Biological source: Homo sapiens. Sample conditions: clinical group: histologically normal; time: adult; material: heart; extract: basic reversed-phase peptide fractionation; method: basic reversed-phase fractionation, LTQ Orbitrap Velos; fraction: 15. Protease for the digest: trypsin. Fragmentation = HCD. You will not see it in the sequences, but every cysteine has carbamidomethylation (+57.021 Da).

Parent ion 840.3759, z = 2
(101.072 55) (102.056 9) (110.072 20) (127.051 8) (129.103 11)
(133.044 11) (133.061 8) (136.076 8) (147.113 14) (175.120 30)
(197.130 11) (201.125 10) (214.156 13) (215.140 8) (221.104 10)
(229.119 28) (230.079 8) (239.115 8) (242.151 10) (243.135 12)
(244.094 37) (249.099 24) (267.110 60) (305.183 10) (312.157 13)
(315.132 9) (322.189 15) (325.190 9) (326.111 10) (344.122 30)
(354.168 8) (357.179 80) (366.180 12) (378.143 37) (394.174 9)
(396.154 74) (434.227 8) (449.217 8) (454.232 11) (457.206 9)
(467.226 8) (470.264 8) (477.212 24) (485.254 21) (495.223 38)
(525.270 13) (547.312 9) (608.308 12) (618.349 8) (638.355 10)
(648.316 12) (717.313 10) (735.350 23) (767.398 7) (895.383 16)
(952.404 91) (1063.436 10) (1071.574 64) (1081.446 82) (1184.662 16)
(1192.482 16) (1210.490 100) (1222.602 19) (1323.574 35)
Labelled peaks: 175.120 [y_1 +R], 322.189 [y_2 +F], 485.254 [y_3 +Y], 648.316 [y_4 +Y], 735.350 [y_5 +S], 895.383 [y_6 +C], 952.404 [y_7 +G], 1081.446 [y_8 +E], 1210.490 [y_9 +Q(deam)], 1323.574 [y_10 +L], 229.119 [b_2 +ID], 357.179 [b_3 +Q], 470.264 [b_4 +L], 1063.436 [y_8-H2O], 1192.482 [y_9-H2O], 717.313 [y_11-H2O^2+], 201.125 [a_2], 214.156 [int. QL-CO], 215.140 [int. LQ(deam)-CO], 242.151 [int. QL], 243.135 [int. LQ(deam)], 244.094 [int. DQ], 101.072 [imm Q], 102.056 [imm E], 133.044 [imm C(cam)], 136.076 [imm Y]
Sequences that fit:
* IDQLQ(deam)EGCSYYFR - 99%
Elemental formula: C74H106N18O25S
Calculated mass: 1678.7297 Da
Bond coverage: 11 of 12
From protein: Titin (TTN, Q8WZ42)
Residues: 24021-24033
Species: Homo sapiens
Precursor neutral mass: 1678.737 Da
Residues whose order the peaks leave open: I1-D2